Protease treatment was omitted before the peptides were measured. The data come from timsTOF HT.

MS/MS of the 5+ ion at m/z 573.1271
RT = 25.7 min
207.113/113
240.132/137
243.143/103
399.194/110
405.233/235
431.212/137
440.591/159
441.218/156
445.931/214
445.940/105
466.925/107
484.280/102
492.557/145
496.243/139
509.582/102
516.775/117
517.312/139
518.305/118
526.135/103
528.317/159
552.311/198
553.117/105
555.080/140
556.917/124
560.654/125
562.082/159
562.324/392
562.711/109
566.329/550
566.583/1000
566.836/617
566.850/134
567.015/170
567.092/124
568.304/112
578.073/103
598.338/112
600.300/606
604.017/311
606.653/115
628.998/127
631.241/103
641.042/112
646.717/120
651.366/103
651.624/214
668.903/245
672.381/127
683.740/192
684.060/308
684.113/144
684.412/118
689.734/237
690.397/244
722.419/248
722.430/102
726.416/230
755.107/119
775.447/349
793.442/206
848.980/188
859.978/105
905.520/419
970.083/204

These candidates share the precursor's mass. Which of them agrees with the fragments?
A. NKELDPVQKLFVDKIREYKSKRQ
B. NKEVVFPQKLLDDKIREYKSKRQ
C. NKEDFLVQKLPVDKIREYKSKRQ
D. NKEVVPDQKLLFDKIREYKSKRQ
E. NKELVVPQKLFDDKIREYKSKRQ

A; NKELDPVQKLFVDKIREYKSKRQ.

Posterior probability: 0.99
Fragment ions:
518.31	y4+
405.23	y6++
445.93	y10+++
484.28	y11+++
775.45	y12++
848.98	y13++
566.33	y13+++
905.52	y14++
604.02	y14+++
646.72	y15+++
722.42	y17+++
243.14	b2+
600.30	b5+
552.31	b14+++
517.31	int(QKLF)